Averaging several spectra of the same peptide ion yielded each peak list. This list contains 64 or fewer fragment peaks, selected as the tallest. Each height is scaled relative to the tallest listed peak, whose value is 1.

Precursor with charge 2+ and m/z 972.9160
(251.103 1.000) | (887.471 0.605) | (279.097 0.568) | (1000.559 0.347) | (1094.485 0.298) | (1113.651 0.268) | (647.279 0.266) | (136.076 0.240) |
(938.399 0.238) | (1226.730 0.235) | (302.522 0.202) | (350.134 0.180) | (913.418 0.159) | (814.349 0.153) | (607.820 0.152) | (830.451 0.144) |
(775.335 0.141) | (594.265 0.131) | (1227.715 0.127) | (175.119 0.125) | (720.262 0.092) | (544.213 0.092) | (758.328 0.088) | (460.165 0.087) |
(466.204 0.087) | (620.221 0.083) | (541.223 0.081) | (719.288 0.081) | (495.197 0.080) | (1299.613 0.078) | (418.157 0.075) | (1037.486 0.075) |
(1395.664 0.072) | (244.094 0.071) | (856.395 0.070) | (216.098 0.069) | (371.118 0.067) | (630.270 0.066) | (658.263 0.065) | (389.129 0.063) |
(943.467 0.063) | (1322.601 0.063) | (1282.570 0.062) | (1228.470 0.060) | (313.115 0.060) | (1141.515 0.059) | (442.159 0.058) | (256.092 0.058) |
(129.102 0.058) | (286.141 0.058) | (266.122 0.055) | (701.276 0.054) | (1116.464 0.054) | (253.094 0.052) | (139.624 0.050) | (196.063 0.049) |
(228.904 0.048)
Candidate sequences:
1. DYADGTDLGVYGAHDNVY: 90%
Molecular formula: C85H117N21O32
Bonds covered: 7 of 17
From protein: NADH-quinone oxidoreductase subunit G (nuoG, P33602)
Location: 163-180
Order taken from the database: D1-Y2, D4-T6, D7-L8, G9-V10, G12-A13, H14-Y18
Identified fragments:
(251.103 1.000) (a2) | (887.471 0.605) (?) | (279.097 0.568) (b2) | (1000.559 0.347) (?) | (1094.485 0.298) (y10) | (1113.651 0.268) (?) | (647.279 0.266) (y5) | (136.076 0.240) (immonium Y) |
(938.399 0.238) (y8) | (1226.730 0.235) (?) | (302.522 0.202) (?) | (350.134 0.180) (b3) | (913.418 0.159) (?) | (814.349 0.153) (?) | (607.820 0.152) (?) | (830.451 0.144) (?) |
(775.335 0.141) (y7) | (594.265 0.131) (?) | (1227.715 0.127) (?) | (175.119 0.125) (?) | (720.262 0.092) (?) | (544.213 0.092) (?) | (758.328 0.088) (?) | (460.165 0.087) (?) |
(466.204 0.087) (int(HDNV)) | (620.221 0.083) (?) | (541.223 0.081) (?) | (719.288 0.081) (?) | (495.197 0.080) (?) | (1299.613 0.078) (?) | (418.157 0.075) (?) | (1037.486 0.075) (?) |
(1395.664 0.072) (?) | (244.094 0.071) (int(ADG)) | (856.395 0.070) (?) | (216.098 0.069) (?) | (371.118 0.067) (?) | (630.270 0.066) (?) | (658.263 0.065) (?) | (389.129 0.063) (int(DGTD)) |
(943.467 0.063) (?) | (1322.601 0.063) (y12) | (1282.570 0.062) (?) | (1228.470 0.060) (?) | (313.115 0.060) (?) | (1141.515 0.059) (?) | (442.159 0.058) (?) | (256.092 0.058) (?) |
(129.102 0.058) (?) | (286.141 0.058) (int(DLG)) | (266.122 0.055) (int(GAH)) | (701.276 0.054) (?) | (1116.464 0.054) (?) | (253.094 0.052) (int(HD)) | (139.624 0.050) (?) | (196.063 0.049) (?) |
(228.904 0.048) (?)

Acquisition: The sample derives from Escherichia coli. Fragmentation mode: HCD.